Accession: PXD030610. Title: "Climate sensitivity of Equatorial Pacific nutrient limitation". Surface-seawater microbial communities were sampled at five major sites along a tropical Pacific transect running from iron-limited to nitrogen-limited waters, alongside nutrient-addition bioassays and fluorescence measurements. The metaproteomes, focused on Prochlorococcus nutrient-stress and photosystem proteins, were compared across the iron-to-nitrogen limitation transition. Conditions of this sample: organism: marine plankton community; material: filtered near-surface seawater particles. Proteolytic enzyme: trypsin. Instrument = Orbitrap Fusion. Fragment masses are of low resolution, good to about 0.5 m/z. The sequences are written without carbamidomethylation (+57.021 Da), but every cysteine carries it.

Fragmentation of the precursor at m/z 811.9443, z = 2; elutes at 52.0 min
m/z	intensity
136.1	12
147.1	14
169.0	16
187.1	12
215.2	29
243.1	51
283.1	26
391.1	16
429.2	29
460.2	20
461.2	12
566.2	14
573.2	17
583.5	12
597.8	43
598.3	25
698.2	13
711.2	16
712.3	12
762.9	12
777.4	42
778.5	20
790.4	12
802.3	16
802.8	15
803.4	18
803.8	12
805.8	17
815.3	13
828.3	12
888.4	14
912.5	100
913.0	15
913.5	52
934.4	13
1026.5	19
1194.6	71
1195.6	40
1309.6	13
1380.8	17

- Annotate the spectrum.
  460.2 (y(4)) | 573.2 (y(5) +I) | 815.3 (y(7) +EL) | 912.5 (y(8) +P) | 1026.5 (y(9) +N) | 1194.6 (y(11) +PA) | 597.8 (y(11)²⁺) | 1309.6 (y(12) +D) | 1380.8 (y(13) +A) | 243.1 (b(2) +LE) | 429.2 (b(4) +AD) | 711.2 (b(7) +PAN) | 790.4 (b(8)-H2O) | 215.2 (a(2)) | 802.8 (precursor-H2O²⁺) | 1195.6 (y(11) iso1)

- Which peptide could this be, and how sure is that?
  #1 LEADPANPELILTAR | 0.99

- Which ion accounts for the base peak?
  You are looking at y(8) at m/z 912.5, which corresponds to the last 8 residues (PELILTAR), charge 1+.

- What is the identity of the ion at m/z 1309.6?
  The annotation at m/z 1309.6 is y(12), which stands for the last 12 residues (DPANPELILTAR), charge 1+.

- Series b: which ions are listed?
  b2, b4 and b7.